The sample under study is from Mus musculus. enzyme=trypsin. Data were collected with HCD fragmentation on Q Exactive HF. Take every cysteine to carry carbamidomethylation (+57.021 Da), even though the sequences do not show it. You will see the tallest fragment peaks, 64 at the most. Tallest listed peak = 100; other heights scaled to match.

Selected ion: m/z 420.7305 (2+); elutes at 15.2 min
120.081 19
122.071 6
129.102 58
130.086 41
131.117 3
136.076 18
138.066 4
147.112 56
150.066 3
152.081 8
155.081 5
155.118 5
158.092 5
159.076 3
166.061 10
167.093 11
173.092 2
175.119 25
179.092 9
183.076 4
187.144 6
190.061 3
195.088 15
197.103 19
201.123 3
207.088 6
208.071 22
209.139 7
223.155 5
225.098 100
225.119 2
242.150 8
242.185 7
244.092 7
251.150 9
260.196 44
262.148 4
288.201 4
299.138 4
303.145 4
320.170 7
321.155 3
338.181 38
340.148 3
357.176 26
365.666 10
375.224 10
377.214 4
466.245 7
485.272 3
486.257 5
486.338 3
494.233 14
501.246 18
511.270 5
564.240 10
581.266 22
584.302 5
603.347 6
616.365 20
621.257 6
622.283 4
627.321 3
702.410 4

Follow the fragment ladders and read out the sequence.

The precursor ion (m/z 420.7305, charge 2+) has a neutral mass of 839.446 Da.

y series (read from the C-terminus; start 19.018, water plus a proton):
y1 147.112: +128.094 = K
y2 260.196: +113.084 = L/I
y3 375.224: +115.028 = D
y5 616.365: +241.141 = a gap that fits L/I + Q (order open)
Interval from the last y ion to the full peptide (MH+): 224.09 = a gap that fits H + S (order open)

Starting from a proton (1.007), the b series reads from the N-terminus:
b2 225.098: +224.091 = a gap that fits H + S (order open)
b3 338.181: +113.083 = L/I
b4 466.245: +128.064 = Q
b5 581.266: +115.021 = D
From the end of the b ladder to the whole peptide (MH+, less water): 241.18 = a gap that fits K + L/I (order open)

These singly charged ions give only part of the sequence: {224.091}LQDLK. L stands for leucine or isoleucine, which have the same mass.

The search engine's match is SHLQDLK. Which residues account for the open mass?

224.091: SH, 224.091 by calculation
The whole peptide comes to 839.450 Da, against 839.446 measured.

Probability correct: 99%
Ion assignments: y1 (147.112); y2 (260.196); y3 (375.224); y5 (616.365); y6^2 (377.214); b2 (225.098); b3 (338.181); b4 (466.245); b5 (581.266); y1-H2O (129.102); y1-NH3 (130.086); y2-H2O (242.185); y4-H2O (485.272); y4-NH3 (486.257); b2-H2O (207.088); b3-H2O (320.170); b5-NH3 (564.240); a2 (197.103); internal HL-CO (223.155); internal LQ (242.150); internal QD (244.092); internal HL (251.150); internal LQD (357.176); internal HLQD (494.233)